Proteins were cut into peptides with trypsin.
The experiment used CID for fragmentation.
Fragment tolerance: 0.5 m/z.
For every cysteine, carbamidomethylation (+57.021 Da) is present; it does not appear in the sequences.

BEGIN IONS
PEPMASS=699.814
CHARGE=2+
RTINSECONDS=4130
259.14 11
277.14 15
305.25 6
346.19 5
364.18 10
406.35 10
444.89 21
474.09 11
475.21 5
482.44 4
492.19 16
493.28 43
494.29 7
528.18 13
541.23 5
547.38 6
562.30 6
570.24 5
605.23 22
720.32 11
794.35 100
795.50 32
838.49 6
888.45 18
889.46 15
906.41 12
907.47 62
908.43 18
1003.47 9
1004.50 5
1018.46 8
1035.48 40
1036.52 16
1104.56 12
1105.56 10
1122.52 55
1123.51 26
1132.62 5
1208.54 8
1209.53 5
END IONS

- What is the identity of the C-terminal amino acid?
  K, lysine.

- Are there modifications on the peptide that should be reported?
  Yes; oxidation on M1.

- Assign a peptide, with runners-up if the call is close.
  M[Oxidation]ESQIDWSTSAK
Estimated confidence: confident, 99%

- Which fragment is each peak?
  b2-H2O+ 259.14, b2+ 277.14, y3+ 305.25, b3-H2O+ 346.19, b3+ 364.18, y4+ 406.35, b4-H2O+ 474.09, b4+ 492.19, y5+ 493.28, y5+ 13C 494.29, b5+ 605.23, b6+ 720.32, y7+ 794.35, y7+ 13C 795.50, b7-H2O+ 888.45, b7+ 906.41, y8+ 907.47, y8+ 13C 908.43, y9-NH3+ 1018.46, y9+ 1035.48, y9+ 13C 1036.52, y10-H2O+ 1104.56, y10+ 1122.52, y10+ 13C 1123.51

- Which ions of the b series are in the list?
  b2, b3, b4, b5, b6 and b7.

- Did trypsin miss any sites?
  Count: 0.